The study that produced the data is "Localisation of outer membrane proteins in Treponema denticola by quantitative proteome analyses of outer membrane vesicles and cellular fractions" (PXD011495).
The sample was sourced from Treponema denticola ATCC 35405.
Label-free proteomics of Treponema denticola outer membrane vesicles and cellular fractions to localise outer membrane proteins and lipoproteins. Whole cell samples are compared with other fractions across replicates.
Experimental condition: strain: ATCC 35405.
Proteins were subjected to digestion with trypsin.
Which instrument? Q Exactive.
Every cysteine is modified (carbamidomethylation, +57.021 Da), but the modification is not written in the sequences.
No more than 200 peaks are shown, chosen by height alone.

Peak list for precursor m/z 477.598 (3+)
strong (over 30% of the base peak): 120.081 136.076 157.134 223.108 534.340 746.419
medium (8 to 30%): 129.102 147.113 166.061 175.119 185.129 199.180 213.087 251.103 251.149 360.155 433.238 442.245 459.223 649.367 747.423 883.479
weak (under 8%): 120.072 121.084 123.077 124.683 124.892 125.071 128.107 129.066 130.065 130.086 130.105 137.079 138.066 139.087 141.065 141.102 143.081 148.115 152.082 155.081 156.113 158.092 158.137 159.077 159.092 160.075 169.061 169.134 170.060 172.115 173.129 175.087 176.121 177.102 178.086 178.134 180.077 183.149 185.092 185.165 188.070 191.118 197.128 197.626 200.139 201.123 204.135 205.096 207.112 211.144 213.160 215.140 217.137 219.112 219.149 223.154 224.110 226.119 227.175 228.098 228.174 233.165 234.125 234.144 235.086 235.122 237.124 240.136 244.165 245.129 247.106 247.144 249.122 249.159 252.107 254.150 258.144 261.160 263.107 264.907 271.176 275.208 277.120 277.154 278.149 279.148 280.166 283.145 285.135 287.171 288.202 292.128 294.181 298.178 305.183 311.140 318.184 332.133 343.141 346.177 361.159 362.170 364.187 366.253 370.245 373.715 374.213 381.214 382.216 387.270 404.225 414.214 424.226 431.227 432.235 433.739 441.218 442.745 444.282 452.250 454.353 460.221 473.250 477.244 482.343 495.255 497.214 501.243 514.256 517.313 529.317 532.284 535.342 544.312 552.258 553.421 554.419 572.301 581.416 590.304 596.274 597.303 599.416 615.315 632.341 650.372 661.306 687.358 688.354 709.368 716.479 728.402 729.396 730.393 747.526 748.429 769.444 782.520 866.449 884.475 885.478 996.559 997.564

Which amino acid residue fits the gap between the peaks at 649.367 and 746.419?
The separation is 97.052, consistent with proline (P) at residue mass 97.053.

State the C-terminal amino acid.
Arginine, i.e. R.

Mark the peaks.
- y1, 175.119
- y2, 288.202
- y3, 387.270
- y4, 534.340
- y5, 649.367
- y6, 746.419
- y6^2+, 373.715
- y7, 883.479
- y7^2+, 442.245
- y8, 996.559
- b2, 185.129
- b10^2+, 572.301
- y1-NH3, 158.092
- y2-NH3, 271.176
- y3-NH3, 370.245
- y4-NH3, 517.313
- y5-NH3, 632.341
- y6-H2O, 728.402
- y6-NH3, 729.396
- y7-NH3, 866.449
- y7-H2O^2+, 433.238
- y10-NH3^2+, 615.315
- b3-H2O, 254.150
- a2, 157.134
- a3, 244.165
- internal LS-CO, 173.129
- internal PD-CO, 185.092
- internal VI-CO, 185.165
- internal LS, 201.123
- internal PD, 213.087
- internal VI, 213.160
- internal FV-CO, 219.149
- internal SY-CO, 223.108
- internal IH-CO, 223.154
- internal FV, 247.144
- internal YI-CO, 249.159
- internal SY, 251.103
- internal IH, 251.149
- internal YI, 277.154
- internal LSY-H2O, 346.177
- internal PDF, 360.155
- internal DFV, 362.170
- internal LSY, 364.187
- internal YIH, 414.214
- internal PDFV, 459.223
- internal HPDF, 497.214
- internal SYIH, 501.243
- Imm-F, 120.081
- Imm-Y, 136.076
- Imm-F isotope, 121.084
- Imm-Y isotope, 137.079
- a2 isotope, 158.137
- y1 isotope, 176.121
- internal SY-CO isotope, 224.110
- internal SY isotope, 252.107
- internal PDF isotope, 361.159
- y6^2+ isotope, 374.213
- y7-H2O^2+ isotope, 433.739
- y7^2+ isotope, 442.745
- y4 isotope, 535.342
- y5 isotope, 650.372
- y6-NH3 isotope, 730.393
- y6 isotope, 747.423
- y6 2nd isotope, 748.429
- y7 isotope, 884.475
- y7 2nd isotope, 885.478
- y8 isotope, 997.564

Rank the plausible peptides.
ALSYIHPDFVIR - 99%

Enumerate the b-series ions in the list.
b2 and b10.